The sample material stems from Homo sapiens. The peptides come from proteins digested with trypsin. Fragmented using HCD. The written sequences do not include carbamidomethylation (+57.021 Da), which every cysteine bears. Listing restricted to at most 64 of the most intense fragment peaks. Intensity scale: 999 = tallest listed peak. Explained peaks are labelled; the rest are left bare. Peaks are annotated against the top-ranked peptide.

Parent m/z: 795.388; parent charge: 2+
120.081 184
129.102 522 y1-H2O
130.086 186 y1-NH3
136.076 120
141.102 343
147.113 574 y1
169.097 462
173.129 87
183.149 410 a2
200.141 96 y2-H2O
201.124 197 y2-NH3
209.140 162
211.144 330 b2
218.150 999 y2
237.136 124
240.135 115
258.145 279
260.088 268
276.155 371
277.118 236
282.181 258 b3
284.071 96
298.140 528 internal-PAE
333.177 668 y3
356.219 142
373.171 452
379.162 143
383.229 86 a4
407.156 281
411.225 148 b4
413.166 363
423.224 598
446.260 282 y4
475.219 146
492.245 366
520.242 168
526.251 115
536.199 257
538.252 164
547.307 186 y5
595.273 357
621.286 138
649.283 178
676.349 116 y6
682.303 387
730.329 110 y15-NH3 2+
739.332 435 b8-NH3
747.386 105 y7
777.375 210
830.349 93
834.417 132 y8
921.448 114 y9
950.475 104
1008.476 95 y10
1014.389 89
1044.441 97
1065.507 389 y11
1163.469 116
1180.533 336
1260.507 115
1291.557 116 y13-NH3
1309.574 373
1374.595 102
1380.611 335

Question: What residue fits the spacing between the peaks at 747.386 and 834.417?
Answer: The gap equals 87.031 and corresponds to serine (S), which has a residue mass of 87.032.

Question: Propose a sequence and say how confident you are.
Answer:
* LPAENGSSSAETLN(+0.98)AK [99%]

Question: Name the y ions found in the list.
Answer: y1, y2, y3, y4, y5, y6, y7, y8, y9, y10 and y11.

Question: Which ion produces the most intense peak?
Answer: Identity of m/z 218.150: y2 - the last 2 residues (AK), charge 1+.